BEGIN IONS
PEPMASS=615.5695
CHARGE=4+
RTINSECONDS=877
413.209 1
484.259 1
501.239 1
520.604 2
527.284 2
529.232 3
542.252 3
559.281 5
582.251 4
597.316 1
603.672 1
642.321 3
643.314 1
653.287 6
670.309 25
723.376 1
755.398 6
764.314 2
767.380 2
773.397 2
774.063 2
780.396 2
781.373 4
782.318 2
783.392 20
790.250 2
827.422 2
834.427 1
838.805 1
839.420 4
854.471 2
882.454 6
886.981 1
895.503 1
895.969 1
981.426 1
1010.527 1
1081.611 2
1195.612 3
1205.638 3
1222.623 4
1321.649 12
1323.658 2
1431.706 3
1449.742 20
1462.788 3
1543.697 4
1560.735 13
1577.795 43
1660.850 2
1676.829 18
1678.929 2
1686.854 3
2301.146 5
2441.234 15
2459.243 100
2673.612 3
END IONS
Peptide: [+42.0106]-VDREQLVQKARLAEQAERYD - 99%
Elemental formula: C104H171N33O36
Monoisotopic mass: 2458.2564 Da
Matched intensity: 71%
Bonds covered: 12 of 19
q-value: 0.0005
From protein: 14-3-3 protein gamma (Ywhag, P61982)
Position in protein: 2-21
Residues the ladder does not order: D2-R3, A10-L12, A13-E14, E17-D20
Ions assigned: 413.21 = b3; 529.23 = int. DREQ; 542.25 = b4; 582.25 = y4; 597.32 = y15^3; 642.32 = a5; 653.29 = y5; 670.31 = b5; 755.40 = a6; 764.31 = y6-17; 773.40 = y19^3; 780.40 = y13-18^2; 783.39 = b6; 854.47 = a7; 882.45 = b7; 886.98 = y15-17^2; 981.43 = y8; 1010.53 = b8; 1321.65 = y11; 1431.71 = y12-18; 1449.74 = y12; 1577.80 = y13; 1678.93 = b14; 2301.15 = y19-17; 2459.24 = precursor

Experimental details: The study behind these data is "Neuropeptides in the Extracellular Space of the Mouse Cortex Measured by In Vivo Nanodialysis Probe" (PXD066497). The biological material was derived from Mus musculus. No protease digestion was performed before the peptides were measured. Instrument of acquisition: timsTOF Pro.